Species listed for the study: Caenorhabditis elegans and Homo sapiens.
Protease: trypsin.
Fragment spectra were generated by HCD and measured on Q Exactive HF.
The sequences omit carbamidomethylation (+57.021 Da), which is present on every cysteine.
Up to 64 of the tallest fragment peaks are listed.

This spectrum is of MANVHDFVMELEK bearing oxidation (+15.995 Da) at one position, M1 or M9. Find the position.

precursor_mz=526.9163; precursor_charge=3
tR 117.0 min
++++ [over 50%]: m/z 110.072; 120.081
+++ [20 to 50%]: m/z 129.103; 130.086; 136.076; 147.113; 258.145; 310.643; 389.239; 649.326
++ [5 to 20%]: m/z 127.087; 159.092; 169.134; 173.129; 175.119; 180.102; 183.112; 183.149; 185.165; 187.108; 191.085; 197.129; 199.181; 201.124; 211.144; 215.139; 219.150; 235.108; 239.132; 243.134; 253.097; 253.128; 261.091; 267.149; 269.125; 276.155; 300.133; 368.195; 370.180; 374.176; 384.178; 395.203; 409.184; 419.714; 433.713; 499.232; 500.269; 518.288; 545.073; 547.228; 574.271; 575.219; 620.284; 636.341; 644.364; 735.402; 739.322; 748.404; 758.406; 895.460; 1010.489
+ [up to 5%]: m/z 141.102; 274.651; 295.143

Modification at M1 explains y9++ at 574.271, y5+ at 649.326 and y8+ at 1010.489; modification at M9 does not. site: M1 | peptide: M[Oxidation]ANVHDFVMELEK.

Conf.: confident, 99%
Fragment annotation: 110.072 [H immonium], 120.081 [F immonium], 129.103 [y1-H2O+], 130.086 [y1-NH3+], 147.113 [y1+], 191.085 [a2+], 215.139 [internal-EL-CO], 243.134 [internal-EL], 258.145 [y2-H2O+], 261.091 [internal-ME], 269.125 [b3-CH4SO+], 276.155 [y2+], 368.195 [b4-CH4SO+], 374.176 [internal-MEL], 389.239 [y3+], 499.232 [internal-VHDF], 500.269 [y4-H2O+], 518.288 [y4+], 574.271 [y9++], 620.284 [b6-CH4SO+], 649.326 [y5+], 895.460 [y7+], 1010.489 [y8+]